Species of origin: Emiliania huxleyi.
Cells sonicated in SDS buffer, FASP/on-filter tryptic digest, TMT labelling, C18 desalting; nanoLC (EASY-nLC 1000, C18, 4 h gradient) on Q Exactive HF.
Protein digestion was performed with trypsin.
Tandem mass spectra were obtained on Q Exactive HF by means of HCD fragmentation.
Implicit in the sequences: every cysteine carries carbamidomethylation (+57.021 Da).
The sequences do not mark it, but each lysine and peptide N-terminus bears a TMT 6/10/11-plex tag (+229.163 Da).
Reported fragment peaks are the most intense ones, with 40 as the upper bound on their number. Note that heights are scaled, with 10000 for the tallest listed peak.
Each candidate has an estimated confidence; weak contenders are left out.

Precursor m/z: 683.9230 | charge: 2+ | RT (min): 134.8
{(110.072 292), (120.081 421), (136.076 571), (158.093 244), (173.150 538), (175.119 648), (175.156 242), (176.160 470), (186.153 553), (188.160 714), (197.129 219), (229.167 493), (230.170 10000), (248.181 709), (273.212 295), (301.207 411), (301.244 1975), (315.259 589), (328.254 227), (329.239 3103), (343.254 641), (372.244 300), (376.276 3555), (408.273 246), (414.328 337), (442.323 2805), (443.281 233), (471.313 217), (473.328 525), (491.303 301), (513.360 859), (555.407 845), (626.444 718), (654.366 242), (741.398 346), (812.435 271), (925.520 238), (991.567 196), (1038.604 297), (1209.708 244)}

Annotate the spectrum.
y1 = 376.276; y2 = 491.303; y3 = 654.366; y4 = 741.398; y5 = 812.435; y6 = 925.520; y7 = 1038.604; b1 = 329.239; b2 = 442.323; b3 = 555.407; b4 = 626.444; b7 = 991.567; a1 = 301.244; a2 = 414.328; imm(Y) = 136.076; intact tag = 230.170

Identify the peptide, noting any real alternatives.
* VLLASYDK (0.99)